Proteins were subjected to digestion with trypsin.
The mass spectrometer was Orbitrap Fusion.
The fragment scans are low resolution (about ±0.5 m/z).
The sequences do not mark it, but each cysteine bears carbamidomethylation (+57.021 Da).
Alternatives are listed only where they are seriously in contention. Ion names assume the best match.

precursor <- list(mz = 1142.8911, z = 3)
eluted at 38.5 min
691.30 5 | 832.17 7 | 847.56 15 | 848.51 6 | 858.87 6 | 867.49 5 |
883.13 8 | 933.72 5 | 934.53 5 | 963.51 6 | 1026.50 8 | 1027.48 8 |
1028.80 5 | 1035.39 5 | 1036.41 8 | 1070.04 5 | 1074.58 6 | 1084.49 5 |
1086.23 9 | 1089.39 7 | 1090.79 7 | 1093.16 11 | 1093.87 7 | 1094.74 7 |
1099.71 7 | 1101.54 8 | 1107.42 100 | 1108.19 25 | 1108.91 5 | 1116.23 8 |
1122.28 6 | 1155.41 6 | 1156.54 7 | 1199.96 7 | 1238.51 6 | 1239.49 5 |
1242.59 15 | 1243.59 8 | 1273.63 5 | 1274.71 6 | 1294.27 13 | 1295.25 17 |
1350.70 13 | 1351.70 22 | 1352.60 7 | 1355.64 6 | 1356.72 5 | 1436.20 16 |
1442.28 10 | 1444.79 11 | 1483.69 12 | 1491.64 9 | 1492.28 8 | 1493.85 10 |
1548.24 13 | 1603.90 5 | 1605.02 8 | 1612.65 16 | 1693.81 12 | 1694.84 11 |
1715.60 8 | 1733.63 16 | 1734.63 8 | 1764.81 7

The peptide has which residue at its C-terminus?
That is lysine (K).

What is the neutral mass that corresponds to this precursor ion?
First m/z − 1.00728, then × 3: 3425.651 Da.

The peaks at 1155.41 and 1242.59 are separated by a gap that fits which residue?
It works out to 87.18, which fits serine (S) (residue mass 87.03).

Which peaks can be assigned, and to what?
691.30 = y6+; 847.56 = y15++; 867.49 = b15++; 883.13 = y16++; 1026.50 = y9+; 1036.41 = b18++; 1093.16 = b19++; 1155.41 = y10+; 1242.59 = y11+; 1243.59 = y11+ M+1; 1273.63 = b11+; 1274.71 = b22++; 1294.27 = y23-H2O++; 1350.70 = y24-H2O++; 1355.64 = y12+; 1356.72 = y12+ M+1; 1442.28 = b25++; 1483.69 = y13+; 1491.64 = b26++; 1548.24 = b27++; 1612.65 = b28++; 1693.81 = y15+; 1694.84 = y15+ M+1; 1715.60 = b15-H2O+; 1733.63 = b15+; 1734.63 = b15+ M+1; 1764.81 = y16+

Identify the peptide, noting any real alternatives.
EYGDDELISHNPEYAPIQISEFSTFVIQGK (high, 99%)

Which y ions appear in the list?
y6, y9, y10, y11, y12, y13, y15 and y16.

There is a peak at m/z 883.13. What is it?
What appears at m/z 883.13 is y16++, namely the last 16 residues (APIQISEFSTFVIQGK), charge 2+.